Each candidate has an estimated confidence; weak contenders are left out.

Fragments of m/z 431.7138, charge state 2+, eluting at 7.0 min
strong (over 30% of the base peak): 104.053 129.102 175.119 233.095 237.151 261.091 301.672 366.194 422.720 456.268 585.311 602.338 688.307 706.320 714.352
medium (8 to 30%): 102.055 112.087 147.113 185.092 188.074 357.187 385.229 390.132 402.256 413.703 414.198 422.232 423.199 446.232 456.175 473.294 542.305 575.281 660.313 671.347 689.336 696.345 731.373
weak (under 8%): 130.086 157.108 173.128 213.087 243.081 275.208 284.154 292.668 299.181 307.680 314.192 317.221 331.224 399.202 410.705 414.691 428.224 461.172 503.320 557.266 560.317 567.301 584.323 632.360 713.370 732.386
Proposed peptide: MEEAARR (secure)
Monoisotopic mass: 861.4127 Da | Mass error: +0.4 ppm | Share of listed intensity explained: 72% | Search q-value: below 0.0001 | Organism: Akkermansia muciniphila
Peak labels: y5^2 at 301.67; Imm-M at 104.05; y5-NH3 at 585.31; y1 at 175.12; a2 at 233.10; y6-NH3 at 714.35; b2 at 261.09; y4^2 at 237.15; y6^2 at 366.19; y5 at 602.34; y4-NH3 at 456.27; b6 at 688.31; y6 at 731.37; p-NH3^2 at 423.20; Imm-R-NH3 at 112.09; y4 at 473.29; y3-NH3 at 385.23; b3 at 390.13; a6 at 660.31; y6-H2O^2 at 357.19; Imm-E at 102.06; y3 at 402.26; y5-H2O^2 at 292.67; EAAR internal at 428.22; y6-H2O at 713.37; y5-H2O at 584.32; b4 at 461.17; y2-NH3 at 314.19; b2-H2O at 243.08; y2 at 331.22; y1-H2O at 157.11; AAR internal at 299.18

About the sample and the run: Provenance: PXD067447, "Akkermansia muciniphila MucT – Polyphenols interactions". Sampled organism(s): Akkermansia muciniphila ATCC BAA-835. The sample was digested using trypsin. Fragmentation by HCD; spectra measured on Orbitrap Exploris 480.